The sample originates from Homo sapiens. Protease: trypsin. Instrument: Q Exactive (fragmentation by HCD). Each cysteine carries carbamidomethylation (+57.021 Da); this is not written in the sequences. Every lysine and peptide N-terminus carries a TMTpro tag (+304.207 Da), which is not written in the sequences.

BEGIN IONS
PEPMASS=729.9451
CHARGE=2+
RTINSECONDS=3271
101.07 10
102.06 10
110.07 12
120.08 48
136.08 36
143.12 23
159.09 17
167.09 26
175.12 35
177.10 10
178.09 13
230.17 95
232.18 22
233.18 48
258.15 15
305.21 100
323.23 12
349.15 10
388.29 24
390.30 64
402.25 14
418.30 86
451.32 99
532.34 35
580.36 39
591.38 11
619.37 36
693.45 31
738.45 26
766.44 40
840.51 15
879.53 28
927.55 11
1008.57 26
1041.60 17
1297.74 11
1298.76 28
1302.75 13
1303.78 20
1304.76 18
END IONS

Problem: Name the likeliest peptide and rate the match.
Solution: INSFLEK
How sure: very strong
Next best: none in contention

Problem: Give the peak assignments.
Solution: 102.06 = imm(E) | 120.08 = imm(F) | 305.21 = whole tag | 349.15 = NSF internal | 390.30 = a1 | 418.30 = b1 | 451.32 = y1 | 532.34 = b2 | 580.36 = y2 | 591.38 = a3 | 619.37 = b3 | 693.45 = y3 | 738.45 = a4 | 766.44 = b4 | 840.51 = y4 | 879.53 = b5 | 927.55 = y5 | 1008.57 = b6 | 1041.60 = y6

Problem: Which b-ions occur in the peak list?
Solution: b1, b2, b3, b4, b5 and b6.